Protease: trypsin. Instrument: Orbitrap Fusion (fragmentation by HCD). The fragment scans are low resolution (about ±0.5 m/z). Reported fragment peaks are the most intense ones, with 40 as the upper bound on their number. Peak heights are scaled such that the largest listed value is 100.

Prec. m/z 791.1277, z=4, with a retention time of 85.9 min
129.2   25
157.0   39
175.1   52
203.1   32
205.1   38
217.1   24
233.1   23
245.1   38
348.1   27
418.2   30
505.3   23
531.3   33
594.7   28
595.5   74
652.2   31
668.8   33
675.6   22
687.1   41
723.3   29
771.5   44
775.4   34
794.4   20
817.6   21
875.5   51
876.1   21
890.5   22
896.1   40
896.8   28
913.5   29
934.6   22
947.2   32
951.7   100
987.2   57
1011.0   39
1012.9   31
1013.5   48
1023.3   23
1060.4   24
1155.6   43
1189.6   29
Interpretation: MASGEPLNDDDRKPWLQALNDAAFAMQR selected as M+1
Posterior probability: 45%
Alternatives: MASGEPLNDDDRKPWLQ[+0.9840]ALNDAAFAMQR - 20%; MASGEPLN[+0.9840]DDDRKPWLQALNDAAFAMQR - 10%; MASGEPLNDDDRKPWLQALN[+0.9840]DAAFAMQR - 5%; something else - 20%
Neutral mass: 3160.482 Da (M+1 peak)
Peak assignments for the first candidate:
- 157.0: y1-H2O
- 175.1: y1
- 203.1: b2
- 505.3: y4
- 652.2: y5
- 675.6: b18+++
- 723.3: y6
- 794.4: y7
- 896.1: y23+++
- 913.5: b16++
- 987.2: y26+++
- 1012.9: b18++
- 1023.3: y9
- 1060.4: b19-H2O++
- 1189.6: y11-H2O